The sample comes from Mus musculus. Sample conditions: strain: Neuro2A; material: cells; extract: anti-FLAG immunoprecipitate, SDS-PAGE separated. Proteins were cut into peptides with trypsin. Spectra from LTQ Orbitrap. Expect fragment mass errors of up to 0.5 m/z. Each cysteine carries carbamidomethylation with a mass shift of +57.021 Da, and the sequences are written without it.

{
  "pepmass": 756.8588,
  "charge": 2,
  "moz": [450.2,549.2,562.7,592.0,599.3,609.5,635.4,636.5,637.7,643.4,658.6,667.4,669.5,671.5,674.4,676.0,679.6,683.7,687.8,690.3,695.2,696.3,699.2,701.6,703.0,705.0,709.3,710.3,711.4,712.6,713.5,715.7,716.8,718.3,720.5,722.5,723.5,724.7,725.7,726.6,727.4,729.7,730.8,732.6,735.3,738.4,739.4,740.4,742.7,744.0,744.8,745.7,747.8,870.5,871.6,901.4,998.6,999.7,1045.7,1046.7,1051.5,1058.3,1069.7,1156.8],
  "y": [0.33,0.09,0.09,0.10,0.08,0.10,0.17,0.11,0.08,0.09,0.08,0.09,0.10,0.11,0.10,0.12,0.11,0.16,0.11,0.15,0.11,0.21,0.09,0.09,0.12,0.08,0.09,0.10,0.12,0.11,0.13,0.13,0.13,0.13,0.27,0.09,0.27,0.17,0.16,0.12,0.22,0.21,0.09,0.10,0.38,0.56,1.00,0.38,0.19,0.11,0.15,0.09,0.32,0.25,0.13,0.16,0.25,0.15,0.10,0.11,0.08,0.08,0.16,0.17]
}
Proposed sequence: ENLSAQM[+15.9949]SSVFQR, probability 99%
Mods: oxidation on M7
Formula: C62H101N19O23S
Calculated mass: 1511.7038 Da
Mass error: -0.5 ppm
Share of listed intensity explained: 20%
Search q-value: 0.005
Source protein: Exportin-4 (Xpo4, Q9ESJ0)
Organism: Mus musculus
Neutral mass: 1511.703 Da
Order taken from the database: E1-L3, S8-V10, F11-R13
What each peak is: 450.2 = y3, 723.5 = y6, 870.5 = y7, 998.6 = y8, 1069.7 = y9, 1156.8 = y10, 643.4 = b6, 747.8 = precursor-H2O++, 871.6 = y7 13C, 999.7 = y8 13C